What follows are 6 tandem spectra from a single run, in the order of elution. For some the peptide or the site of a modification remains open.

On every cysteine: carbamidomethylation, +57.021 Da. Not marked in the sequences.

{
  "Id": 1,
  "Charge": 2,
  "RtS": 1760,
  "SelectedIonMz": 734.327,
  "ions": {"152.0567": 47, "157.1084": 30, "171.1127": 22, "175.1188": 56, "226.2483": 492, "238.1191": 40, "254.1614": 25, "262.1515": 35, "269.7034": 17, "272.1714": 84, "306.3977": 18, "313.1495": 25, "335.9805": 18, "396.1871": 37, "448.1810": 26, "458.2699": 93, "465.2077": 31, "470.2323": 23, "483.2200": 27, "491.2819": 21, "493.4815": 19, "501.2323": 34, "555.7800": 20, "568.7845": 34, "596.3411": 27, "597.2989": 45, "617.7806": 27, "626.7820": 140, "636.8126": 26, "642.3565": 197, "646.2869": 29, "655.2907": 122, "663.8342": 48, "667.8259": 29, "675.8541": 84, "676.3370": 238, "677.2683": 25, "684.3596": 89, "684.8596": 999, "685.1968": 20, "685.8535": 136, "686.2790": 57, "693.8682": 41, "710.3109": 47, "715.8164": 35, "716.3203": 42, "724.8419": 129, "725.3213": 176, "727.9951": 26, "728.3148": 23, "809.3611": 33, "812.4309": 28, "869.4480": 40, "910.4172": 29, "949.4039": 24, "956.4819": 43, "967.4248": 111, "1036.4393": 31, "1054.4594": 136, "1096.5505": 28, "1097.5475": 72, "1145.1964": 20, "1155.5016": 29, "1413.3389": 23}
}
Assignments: 175.1188 = y1, 262.1515 = y2, 458.2699 = y4, 642.3565 = y6, 809.3611 = y7, 910.4172 = y8, 967.4248 = y9, 1054.4594 = y10, 1155.5016 = y11, 626.7820 = y12²⁺, 655.2907 = y13²⁺, 313.1495 = b4, 501.2323 = b6, 157.1084 = y1-H2O, 812.4309 = y8-H3PO4, 869.4480 = y9-H3PO4, 949.4039 = y9-H2O, 956.4819 = y10-H3PO4, 1036.4393 = y10-H2O, 617.7806 = y12-H2O²⁺, 646.2869 = y13-H2O²⁺, 396.1871 = b5-H2O, 483.2200 = b6-H2O, 728.3148 = b9-H3PO4, 725.3213 = parent-H2O²⁺
Putative peptide: TGGPTSGTS[Phospho]PSPVSR
Conf.: fairly confident
Matched intensity: 32% | Measured neutral mass: 1466.639 Da

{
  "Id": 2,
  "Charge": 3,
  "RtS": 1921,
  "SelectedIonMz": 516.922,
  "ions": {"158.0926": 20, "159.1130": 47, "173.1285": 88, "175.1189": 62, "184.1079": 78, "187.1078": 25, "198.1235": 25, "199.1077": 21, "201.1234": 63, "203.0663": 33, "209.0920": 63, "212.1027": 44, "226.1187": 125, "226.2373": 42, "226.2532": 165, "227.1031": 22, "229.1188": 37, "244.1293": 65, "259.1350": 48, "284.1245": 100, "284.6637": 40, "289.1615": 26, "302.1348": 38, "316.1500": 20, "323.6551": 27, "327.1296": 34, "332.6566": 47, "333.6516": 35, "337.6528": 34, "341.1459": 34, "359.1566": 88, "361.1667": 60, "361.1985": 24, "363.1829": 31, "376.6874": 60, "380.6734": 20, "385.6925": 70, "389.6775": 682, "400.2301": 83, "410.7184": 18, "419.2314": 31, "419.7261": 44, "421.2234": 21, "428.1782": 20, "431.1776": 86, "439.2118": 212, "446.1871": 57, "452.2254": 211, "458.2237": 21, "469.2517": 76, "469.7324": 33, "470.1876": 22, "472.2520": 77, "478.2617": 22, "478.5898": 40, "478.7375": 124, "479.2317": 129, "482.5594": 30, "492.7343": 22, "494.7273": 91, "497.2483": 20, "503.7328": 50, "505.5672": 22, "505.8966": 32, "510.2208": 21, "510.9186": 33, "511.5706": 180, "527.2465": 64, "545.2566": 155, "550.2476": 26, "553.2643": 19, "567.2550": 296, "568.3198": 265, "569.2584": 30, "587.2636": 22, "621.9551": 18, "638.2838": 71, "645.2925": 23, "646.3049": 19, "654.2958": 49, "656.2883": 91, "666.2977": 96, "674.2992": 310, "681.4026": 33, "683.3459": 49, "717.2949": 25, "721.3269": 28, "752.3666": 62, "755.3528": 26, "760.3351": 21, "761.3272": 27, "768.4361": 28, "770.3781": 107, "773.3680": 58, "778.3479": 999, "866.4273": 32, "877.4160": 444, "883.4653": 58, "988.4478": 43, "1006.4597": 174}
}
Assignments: 175.1189 = y1, 400.2301 = y3, 666.2977 = y5, 333.6516 = y5²⁺, 472.2520 = b6, 683.3459 = b8, 770.3781 = b9, 385.6925 = b9²⁺, 883.4653 = b10, 158.0926 = y1-NH3, 469.2517 = y4-H3PO4, 568.3198 = y5-H3PO4, 284.6637 = y5-H3PO4²⁺, 681.4026 = y6-H3PO4, 768.4361 = y7-H3PO4, 752.3666 = b9-H2O, 376.6874 = b9-H2O²⁺, 510.9186 = parent-H2O³⁺
Putative peptide: KASGAGPNSLVS[Phospho]PQR
Conf.: confident
Matched intensity: 15% | Measured neutral mass: 1547.744 Da

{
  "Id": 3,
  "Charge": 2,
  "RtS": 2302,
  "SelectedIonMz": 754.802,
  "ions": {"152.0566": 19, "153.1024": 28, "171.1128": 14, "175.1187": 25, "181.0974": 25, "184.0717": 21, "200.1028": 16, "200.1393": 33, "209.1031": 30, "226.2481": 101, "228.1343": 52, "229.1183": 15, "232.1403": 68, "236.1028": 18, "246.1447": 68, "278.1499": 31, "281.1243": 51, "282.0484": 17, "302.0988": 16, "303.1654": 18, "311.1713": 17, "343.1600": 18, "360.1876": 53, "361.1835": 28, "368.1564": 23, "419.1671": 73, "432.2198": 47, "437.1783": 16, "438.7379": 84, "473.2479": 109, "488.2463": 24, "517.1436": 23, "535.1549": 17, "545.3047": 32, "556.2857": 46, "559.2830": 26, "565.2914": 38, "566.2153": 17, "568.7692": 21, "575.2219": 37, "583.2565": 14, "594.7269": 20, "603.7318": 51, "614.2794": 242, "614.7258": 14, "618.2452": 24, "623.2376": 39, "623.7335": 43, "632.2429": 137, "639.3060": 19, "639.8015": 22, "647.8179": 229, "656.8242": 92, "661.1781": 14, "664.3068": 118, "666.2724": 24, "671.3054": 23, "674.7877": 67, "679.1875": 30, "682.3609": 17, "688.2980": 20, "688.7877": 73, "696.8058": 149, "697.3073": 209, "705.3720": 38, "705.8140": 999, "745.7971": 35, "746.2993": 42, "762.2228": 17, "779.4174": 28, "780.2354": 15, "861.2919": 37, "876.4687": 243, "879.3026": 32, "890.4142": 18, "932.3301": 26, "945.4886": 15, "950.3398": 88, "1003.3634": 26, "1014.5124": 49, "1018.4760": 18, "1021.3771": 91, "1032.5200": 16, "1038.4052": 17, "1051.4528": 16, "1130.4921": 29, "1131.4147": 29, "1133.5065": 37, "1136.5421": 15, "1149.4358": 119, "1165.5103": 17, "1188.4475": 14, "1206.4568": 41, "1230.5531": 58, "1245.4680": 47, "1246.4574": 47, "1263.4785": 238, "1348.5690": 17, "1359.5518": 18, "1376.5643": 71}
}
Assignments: 175.1187 = y1, 232.1403 = y2, 361.1835 = y3, 432.2198 = y4, 545.3047 = y5, 682.3609 = y6, 779.4174 = y7, 876.4687 = y8, 438.7379 = y8²⁺, 1130.4921 = y10, 614.2794 = y11²⁺, 671.3054 = y12²⁺, 282.0484 = b2, 945.4886 = y9-H3PO4, 473.2479 = y9-H3PO4²⁺, 1032.5200 = y10-H3PO4, 565.2914 = y11-H3PO4²⁺, 184.0717 = b2-H3PO4, 281.1243 = b3-H3PO4, 368.1564 = b4-H3PO4, 535.1549 = b5-H3PO4, 705.8140 = parent-H3PO4²⁺, 745.7971 = parent-H2O²⁺, 746.2993 = parent-H2O²⁺ M+1
Putative peptide: S[Phospho]NPSS[Phospho]PPHLAEGR
Conf.: confident
Matched intensity: 39% | Measured neutral mass: 1507.589 Da

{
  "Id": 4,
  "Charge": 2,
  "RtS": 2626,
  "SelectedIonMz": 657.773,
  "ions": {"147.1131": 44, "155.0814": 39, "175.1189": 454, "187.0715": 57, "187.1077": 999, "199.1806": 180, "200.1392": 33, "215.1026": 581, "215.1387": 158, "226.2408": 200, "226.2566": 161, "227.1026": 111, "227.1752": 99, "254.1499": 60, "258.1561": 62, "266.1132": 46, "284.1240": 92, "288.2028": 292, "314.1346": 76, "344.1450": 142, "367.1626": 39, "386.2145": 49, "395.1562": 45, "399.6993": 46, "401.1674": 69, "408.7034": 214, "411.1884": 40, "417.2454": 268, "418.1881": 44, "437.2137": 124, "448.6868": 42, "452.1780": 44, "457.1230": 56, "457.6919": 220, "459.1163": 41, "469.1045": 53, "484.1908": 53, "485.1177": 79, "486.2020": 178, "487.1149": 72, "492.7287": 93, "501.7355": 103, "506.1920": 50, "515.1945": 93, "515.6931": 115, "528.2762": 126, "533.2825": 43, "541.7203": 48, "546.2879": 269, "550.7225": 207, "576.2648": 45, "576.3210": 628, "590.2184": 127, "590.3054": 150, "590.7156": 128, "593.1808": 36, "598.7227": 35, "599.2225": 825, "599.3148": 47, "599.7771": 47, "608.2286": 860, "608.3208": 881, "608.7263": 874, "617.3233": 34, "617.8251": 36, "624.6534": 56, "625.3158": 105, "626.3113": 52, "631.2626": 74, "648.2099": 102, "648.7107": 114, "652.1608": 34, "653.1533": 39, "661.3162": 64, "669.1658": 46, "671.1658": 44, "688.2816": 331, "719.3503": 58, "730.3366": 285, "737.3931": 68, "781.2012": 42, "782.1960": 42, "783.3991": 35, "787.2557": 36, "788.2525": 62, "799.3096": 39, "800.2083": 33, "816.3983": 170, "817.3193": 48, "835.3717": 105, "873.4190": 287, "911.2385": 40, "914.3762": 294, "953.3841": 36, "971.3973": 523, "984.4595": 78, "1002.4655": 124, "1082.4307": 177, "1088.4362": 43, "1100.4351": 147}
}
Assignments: 175.1189 = y1, 484.1908 = y3, 631.2626 = y4, 688.2816 = y5, 817.3193 = y6, 914.3762 = y7, 457.6919 = y7²⁺, 971.3973 = y8, 486.2020 = y8²⁺, 1100.4351 = y9, 550.7225 = y9²⁺, 215.1026 = b2, 344.1450 = b3, 401.1674 = b4, 258.1561 = y2-H3PO4, 386.2145 = y3-H3PO4, 533.2825 = y4-H3PO4, 590.3054 = y5-H3PO4, 719.3503 = y6-H3PO4, 799.3096 = y6-H2O, 816.3983 = y7-H3PO4, 408.7034 = y7-H3PO4²⁺, 448.6868 = y7-H2O²⁺, 873.4190 = y8-H3PO4, 953.3841 = y8-H2O, 437.2137 = y8-H3PO4²⁺, 1002.4655 = y9-H3PO4, 1082.4307 = y9-H2O, 501.7355 = y9-H3PO4²⁺, 541.7203 = y9-H2O²⁺, 187.1077 = a2, 266.1132 = int(EGP-H2O), 284.1240 = int(EGP)
Putative peptide: DVEGPEGFQT[Phospho]R
Conf.: confident
Matched intensity: 40% | Measured neutral mass: 1313.531 Da

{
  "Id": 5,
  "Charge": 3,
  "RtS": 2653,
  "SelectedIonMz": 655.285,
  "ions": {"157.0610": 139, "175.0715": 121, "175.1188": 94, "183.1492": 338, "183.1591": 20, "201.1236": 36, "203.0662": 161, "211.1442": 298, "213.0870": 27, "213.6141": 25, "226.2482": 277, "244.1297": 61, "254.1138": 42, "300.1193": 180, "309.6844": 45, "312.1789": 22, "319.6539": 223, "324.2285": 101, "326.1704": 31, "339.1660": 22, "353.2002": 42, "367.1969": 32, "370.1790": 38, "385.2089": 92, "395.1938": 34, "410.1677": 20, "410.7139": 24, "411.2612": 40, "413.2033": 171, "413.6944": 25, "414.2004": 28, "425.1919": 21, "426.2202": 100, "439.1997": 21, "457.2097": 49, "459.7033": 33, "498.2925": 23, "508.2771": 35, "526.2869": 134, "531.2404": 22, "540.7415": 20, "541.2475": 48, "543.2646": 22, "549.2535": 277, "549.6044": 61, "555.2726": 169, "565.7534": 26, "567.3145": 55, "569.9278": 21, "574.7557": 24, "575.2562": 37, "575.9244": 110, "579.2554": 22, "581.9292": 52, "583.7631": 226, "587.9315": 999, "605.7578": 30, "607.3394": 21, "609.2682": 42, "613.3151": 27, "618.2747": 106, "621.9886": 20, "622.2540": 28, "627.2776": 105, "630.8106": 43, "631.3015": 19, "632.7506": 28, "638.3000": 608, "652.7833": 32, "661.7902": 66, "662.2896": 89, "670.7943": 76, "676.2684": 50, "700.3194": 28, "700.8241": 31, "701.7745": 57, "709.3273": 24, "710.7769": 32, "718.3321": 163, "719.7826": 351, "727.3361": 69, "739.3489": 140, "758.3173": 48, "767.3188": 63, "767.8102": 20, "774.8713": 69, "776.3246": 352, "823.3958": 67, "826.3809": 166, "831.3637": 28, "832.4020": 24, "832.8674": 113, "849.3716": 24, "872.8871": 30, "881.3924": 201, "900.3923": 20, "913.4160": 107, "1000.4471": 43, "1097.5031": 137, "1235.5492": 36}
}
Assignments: 175.1188 = y1, 312.1789 = y2, 426.2202 = y3, 213.6141 = y3²⁺, 541.2475 = y4, 638.3000 = y5, 319.6539 = y5²⁺, 739.3489 = y6, 370.1790 = y6²⁺, 826.3809 = y7, 413.6944 = y7²⁺, 913.4160 = y8, 457.2097 = y8²⁺, 1000.4471 = y9, 1097.5031 = y10, 549.2535 = y10²⁺, 632.7506 = y11²⁺, 676.2684 = y12²⁺, 719.7826 = y13²⁺, 776.3246 = y14²⁺, 832.8674 = y15²⁺, 881.3924 = y16²⁺, 587.9315 = y16³⁺, 203.0662 = b2, 300.1193 = b3, 413.2033 = b4, 526.2869 = b5, 613.3151 = b6, 540.7415 = y10-NH3²⁺, 583.7631 = y11-H3PO4²⁺, 627.2776 = y12-H3PO4²⁺, 670.7943 = y13-H3PO4²⁺, 710.7769 = y13-H2O²⁺, 727.3361 = y14-H3PO4²⁺, 767.3188 = y14-H2O²⁺, 767.8102 = y14-NH3²⁺, 832.4020 = y16-H3PO4²⁺, 872.8871 = y16-NH3²⁺, 395.1938 = b4-H2O, 508.2771 = b5-H2O, 175.0715 = a2, 385.2089 = a4, 498.2925 = a5, 183.1492 = int(PL-CO), 201.1236 = int(LS), 211.1442 = int(PL), 213.0870 = int(DP), 324.2285 = int(PLL), 326.1704 = int(DPL), 411.2612 = int(PLLS)
Putative peptide: SDPLLSSS[Phospho]PSSSTPDNHR
Conf.: confident
Matched intensity: 73% | Measured neutral mass: 1962.833 Da

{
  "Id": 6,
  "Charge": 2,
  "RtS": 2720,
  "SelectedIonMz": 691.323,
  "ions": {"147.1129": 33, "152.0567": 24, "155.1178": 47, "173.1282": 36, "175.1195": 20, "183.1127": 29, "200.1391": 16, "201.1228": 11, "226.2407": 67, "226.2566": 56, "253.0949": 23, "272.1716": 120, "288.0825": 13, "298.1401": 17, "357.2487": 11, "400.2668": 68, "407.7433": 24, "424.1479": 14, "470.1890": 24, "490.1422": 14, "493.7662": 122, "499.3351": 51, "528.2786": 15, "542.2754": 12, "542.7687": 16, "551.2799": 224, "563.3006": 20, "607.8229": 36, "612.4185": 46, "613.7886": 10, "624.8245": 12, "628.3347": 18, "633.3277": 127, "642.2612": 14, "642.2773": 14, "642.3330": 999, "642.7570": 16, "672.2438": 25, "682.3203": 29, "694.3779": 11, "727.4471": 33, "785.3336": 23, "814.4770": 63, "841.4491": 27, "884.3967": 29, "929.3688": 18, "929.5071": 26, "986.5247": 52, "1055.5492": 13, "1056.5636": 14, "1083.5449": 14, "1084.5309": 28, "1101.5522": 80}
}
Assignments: 147.1129 = y1, 357.2487 = y3, 694.3779 = y6, 841.4491 = y7, 1056.5636 = y9, 607.8229 = y11²⁺, 563.3006 = y10-H2O²⁺, 642.3330 = parent-H3PO4²⁺, 682.3203 = parent-H2O²⁺
Putative peptide: S[Phospho]ASSKFYSSPIK
Conf.: tentative
Could also be: SAS[Phospho]SKFYSSPIK [doubtful]
Measured neutral mass: 1380.631 Da

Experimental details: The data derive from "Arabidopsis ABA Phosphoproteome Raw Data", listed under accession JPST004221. Taxonomy: Arabidopsis thaliana. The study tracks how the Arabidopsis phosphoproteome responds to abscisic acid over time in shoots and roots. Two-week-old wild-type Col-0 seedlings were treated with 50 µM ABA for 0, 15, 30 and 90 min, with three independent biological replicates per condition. Sample conditions: strain: Col-0; genotype: wild type; material: root; treatment: abscisic acid (ABA); dose: 50 µM; time: 0 min; extract: phosphopeptide enrichment (HAMMOC). The digestion used trypsin. The instrument was Q Exactive, and the fragmentation method was HCD.